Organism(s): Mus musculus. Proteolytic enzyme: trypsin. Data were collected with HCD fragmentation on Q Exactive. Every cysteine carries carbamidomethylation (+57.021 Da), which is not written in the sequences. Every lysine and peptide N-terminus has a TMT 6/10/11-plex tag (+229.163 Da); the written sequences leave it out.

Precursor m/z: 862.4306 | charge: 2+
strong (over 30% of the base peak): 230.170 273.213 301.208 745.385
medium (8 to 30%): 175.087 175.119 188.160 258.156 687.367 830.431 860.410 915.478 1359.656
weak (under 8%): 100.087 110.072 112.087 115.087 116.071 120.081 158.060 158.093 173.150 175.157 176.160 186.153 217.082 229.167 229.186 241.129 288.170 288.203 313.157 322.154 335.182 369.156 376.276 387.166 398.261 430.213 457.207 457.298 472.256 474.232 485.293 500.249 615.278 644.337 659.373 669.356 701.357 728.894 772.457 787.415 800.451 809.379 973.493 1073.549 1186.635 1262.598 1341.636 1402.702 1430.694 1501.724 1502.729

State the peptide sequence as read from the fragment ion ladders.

The precursor's neutral mass is 1722.847 Da, given m/z 862.4306 and charge 2+.

Stepping through the y ions from the C-terminus, beginning from water plus a proton (19.018):
y1 175.119: +156.101 = R
y2 322.154: +147.035 = M(+15.99)
y? 809.379: +487.225 = an unassigned stretch
MH+ minus the last y ion: 914.47 = an unassigned stretch

b ladder from the N-terminus, baseline proton = 1.007:
b1 301.208: +300.201 = A with the terminal +229.16
b2 398.261: +97.053 = P
b3 485.293: +87.032 = S
b? 687.367: +202.074 = a mass that would fit A + M, or D + S
b? 800.451: +113.084 = L/I
b? 915.478: +115.027 = D
b? 1073.549: +158.071 = a mass that would fit A + S, or G + T
b? 1186.635: +113.086 = L/I
b? 1402.702: +216.067 = a mass that would fit D + T, or E + S
Subtract the last b ion from the whole peptide (MH+, less water): 303.14 = a mass that would fit M(+15.99) + R

So far the sequence reads APS<202.074>LD<158.071>L<216.067>M[Oxidation]R, with masses in place of the unread parts. Any L could be I.

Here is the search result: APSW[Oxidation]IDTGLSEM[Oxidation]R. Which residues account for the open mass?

- W[Oxidation]: calculated 202.074, observed 202.074
- TG: calculated 158.069, observed 158.071
- SE: calculated 216.075, observed 216.067
Calculated mass 1722.845 Da; observed 1722.847 Da.

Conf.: 90%
Explained peaks:
- 112.087: immonium R-NH3
- 158.093: y1-NH3
- 175.119: y1
- 230.170: whole tag
- 258.156: y2-CH4SO
- 273.213: a1
- 301.208: b1
- 322.154: y2
- 369.156: internal-PSW[Oxidation]-H2O
- 387.166: internal-PSW[Oxidation]
- 398.261: b2
- 457.298: a3
- 474.232: y4-CH4SO
- 485.293: b3
- 500.249: internal-PSW[Oxidation]I
- 615.278: internal-PSW[Oxidation]ID
- 644.337: y6-CH4SO
- 659.373: a4
- 669.356: b4-H2O
- 687.367: b4
- 745.385: y7-CH4SO
- 772.457: a5
- 800.451: b5
- 809.379: y7
- 830.431: precursor-CH4SO++
- 860.410: y8-CH4SO
- 915.478: b6
- 973.493: y9-CH4SO
- 1073.549: b8
- 1186.635: b9
- 1262.598: y11-CH4SO
- 1359.656: y12-CH4SO
- 1402.702: b11